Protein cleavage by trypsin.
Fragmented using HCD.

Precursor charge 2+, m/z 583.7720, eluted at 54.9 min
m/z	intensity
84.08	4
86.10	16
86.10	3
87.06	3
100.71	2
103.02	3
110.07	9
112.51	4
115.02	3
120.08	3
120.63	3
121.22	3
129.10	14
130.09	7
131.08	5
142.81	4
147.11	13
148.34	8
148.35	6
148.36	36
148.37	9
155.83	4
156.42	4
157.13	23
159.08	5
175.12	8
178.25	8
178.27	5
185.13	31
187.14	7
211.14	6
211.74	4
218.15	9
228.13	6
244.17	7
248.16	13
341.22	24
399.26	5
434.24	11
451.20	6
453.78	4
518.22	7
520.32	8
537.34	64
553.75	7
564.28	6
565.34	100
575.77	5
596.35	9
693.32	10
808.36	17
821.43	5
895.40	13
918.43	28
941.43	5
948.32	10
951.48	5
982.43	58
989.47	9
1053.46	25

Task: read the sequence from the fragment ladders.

The precursor's neutral mass is 1165.529 Da, given m/z 583.7720 and charge 2+.

y ions in order from the C-terminus, measured from water plus a proton (19.018):
y1 175.12: +156.10 = R
y3 451.20: +276.08 = perhaps E + M(+15.99) (order unknown)
y4 564.28: +113.08 = L/I
y5 693.32: +129.04 = E
y6 808.36: +115.04 = D
y7 895.40: +87.04 = S
y8 982.43: +87.03 = S
y9 1053.46: +71.03 = A
The last y ion falls 113.08 short of MH+, which corresponds to L/I

What the steps support is LASSDEL[gap 276.08]R; they leave the rest open. Any L could be I.

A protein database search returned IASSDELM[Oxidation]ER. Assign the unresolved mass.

M[Oxidation]E accounts for the 276.08 gap (calc. 276.078).
Its calculated mass is 1165.529 Da, and the precursor gives 1165.529.

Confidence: high, 99%
Labelled peaks: y8 (982.43); b2 (185.13); y8-CH4SO (918.43); y9 (1053.46); a2 (157.13); y6 (808.36); immonium L/I (86.10); y7 (895.40); y5 (693.32); y1 (175.12); a3 (244.17); y9-H2O 2+ (518.22); y4 (564.28); y3 (451.20)